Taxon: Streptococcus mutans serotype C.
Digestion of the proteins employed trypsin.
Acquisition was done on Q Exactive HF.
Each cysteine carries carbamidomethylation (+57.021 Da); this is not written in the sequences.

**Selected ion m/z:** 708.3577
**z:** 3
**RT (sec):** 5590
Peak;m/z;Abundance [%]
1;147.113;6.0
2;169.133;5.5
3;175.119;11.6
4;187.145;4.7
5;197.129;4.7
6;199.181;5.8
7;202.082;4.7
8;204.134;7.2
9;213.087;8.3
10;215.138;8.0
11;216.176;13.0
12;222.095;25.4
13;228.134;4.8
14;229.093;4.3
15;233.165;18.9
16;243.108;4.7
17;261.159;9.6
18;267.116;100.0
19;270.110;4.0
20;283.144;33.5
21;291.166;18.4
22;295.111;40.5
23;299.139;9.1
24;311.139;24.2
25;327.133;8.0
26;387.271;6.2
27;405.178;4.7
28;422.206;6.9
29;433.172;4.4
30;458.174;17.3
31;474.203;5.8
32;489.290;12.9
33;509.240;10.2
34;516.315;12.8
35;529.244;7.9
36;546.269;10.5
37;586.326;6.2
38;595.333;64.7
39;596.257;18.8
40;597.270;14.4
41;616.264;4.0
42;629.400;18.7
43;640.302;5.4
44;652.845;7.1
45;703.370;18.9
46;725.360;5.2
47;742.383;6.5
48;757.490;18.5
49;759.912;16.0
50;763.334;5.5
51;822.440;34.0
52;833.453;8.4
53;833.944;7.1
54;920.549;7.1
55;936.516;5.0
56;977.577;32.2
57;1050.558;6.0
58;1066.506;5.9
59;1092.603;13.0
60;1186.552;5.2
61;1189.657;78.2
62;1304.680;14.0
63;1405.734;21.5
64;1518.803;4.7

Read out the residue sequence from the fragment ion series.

Precursor m/z 708.3577, charge 3+, neutral mass 2122.051 Da.

y series | from C-terminus | start H2O + H+ (19.018):
y1 175.119: +156.101 = R
y3 387.271: +212.152 = a gap, perhaps L/I + V
y4 516.315: +129.044 = E
y5 629.400: +113.085 = L/I
y6 757.490: +128.090 = K
y7 920.549: +163.059 = Y
y8 977.577: +57.028 = G
y9 1092.603: +115.026 = D
y10 1189.657: +97.054 = P
y11 1304.680: +115.023 = D
y12 1405.734: +101.054 = T
y13 1518.803: +113.069 = L/I
From the final y ion to the full peptide (MH+): 604.26 = a gap of unknown composition

In the b series, reading runs from the N-terminus and begins at a proton (1.007):
b2 295.111: +294.104 = a gap, perhaps F + M(+15.99), or M + Y
b3 458.174: +163.063 = Y

Between the cleavages of b 458.174 and y 1518.803, by the precursor mass: 147.09 = F

These singly charged ions give only part of the sequence: <294.104>YFLTDPDGYKLE<212.152>R. Each L may be isoleucine.

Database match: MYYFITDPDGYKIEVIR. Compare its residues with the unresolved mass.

MY accounts for the 294.104 gap (calc. 294.104).
VI accounts for the 212.152 gap (calc. 212.152).
Calculated mass 2122.045 Da; observed 2122.051 Da.

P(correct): 99%
Peaks accounted for: 175.12 (y1); 387.27 (y3); 516.32 (y4); 629.40 (y5); 757.49 (y6); 920.55 (y7); 977.58 (y8); 489.29 (y8^2); 1092.60 (y9); 1189.66 (y10); 595.33 (y10^2); 1304.68 (y11); 652.85 (y11^2); 1405.73 (y12); 703.37 (y12^2); 1518.80 (y13); 759.91 (y13^2); 833.45 (y14^2); 295.11 (b2); 458.17 (b3); 586.33 (y10-H2O^2); 267.12 (a2); 187.15 (IT-CO internal); 197.13 (IT-H2O internal); 213.09 (DP internal); 215.14 (IT internal); 233.17 (FI-CO internal); 261.16 (FI internal); 270.11 (PDG internal); 283.14 (YF-CO internal); 299.14 (YY-CO internal); 311.14 (YF internal); 327.13 (YY internal); 433.17 (PDGY internal); 474.20 (YYF internal)